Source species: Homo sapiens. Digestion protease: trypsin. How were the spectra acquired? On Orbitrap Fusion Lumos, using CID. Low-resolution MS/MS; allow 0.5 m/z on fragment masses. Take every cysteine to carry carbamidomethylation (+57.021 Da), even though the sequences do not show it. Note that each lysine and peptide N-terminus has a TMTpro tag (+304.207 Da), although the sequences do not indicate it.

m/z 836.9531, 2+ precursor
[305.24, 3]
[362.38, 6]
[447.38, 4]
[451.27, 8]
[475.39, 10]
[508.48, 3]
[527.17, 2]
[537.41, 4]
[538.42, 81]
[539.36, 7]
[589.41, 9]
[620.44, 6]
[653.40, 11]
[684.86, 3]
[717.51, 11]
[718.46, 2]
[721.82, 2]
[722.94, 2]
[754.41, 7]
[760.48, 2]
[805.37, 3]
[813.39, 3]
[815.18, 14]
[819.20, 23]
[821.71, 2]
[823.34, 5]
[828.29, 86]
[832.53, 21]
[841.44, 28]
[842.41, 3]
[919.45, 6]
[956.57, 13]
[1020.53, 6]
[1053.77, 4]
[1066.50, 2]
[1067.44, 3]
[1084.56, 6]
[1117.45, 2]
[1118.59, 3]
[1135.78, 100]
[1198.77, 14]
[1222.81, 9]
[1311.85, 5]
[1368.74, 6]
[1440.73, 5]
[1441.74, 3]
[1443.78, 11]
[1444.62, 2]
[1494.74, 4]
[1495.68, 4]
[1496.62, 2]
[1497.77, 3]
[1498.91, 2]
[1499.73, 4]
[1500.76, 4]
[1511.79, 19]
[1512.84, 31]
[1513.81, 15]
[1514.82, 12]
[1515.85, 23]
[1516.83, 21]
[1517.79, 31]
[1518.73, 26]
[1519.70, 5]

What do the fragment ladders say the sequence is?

Neutral precursor mass: 1671.892 Da, from m/z 836.9531 at charge 2+.

y series, read from the C-terminus, beginning at water plus a proton (19.018):
y1 451.27: +432.25 = K(+304.21)
y2 538.42: +87.15 = S
y3 653.40: +114.98 = D
y4 754.41: +101.01 = T
y5 841.44: +87.03 = S
y6 956.57: +115.13 = D
y7 1084.56: +127.99 = Q
y8 1198.77: +114.21 = N
y9 1311.85: +113.08 = L/I
The gap from the last y ion to the whole peptide (MH+) is 361.05, which corresponds to G with the terminal +304.21

b series, N-terminal end first, starting from the mass of a proton (1.007):
b1 362.38: +361.37 = G with the terminal +304.21
b2 475.39: +113.01 = L/I
b3 589.41: +114.02 = N
b4 717.51: +128.10 = Q
b5 832.53: +115.02 = D
b6 919.45: +86.92 = S
b7 1020.53: +101.08 = T
b8 1135.78: +115.25 = D
b9 1222.81: +87.03 = S
Last b ion to whole peptide (MH+, less water): 432.08 = K(+304.21)

Match = GLNQDSTDSK, mass (calc.) = 1671.892 Da. Telling L from I takes more than these masses.

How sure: secure
Fragment assignments: 362.38 = b1; 447.38 = a2; 451.27 = y1; 475.39 = b2; 538.42 = y2; 539.36 = y2 13C; 589.41 = b3; 653.40 = y3; 717.51 = b4; 718.46 = b4 13C; 754.41 = y4; 828.29 = prec-H2O^2; 832.53 = b5; 841.44 = y5; 842.41 = y5 13C; 919.45 = b6; 956.57 = y6; 1020.53 = b7; 1084.56 = y7; 1118.59 = b8-NH3; 1135.78 = b8; 1198.77 = y8; 1222.81 = b9; 1311.85 = y9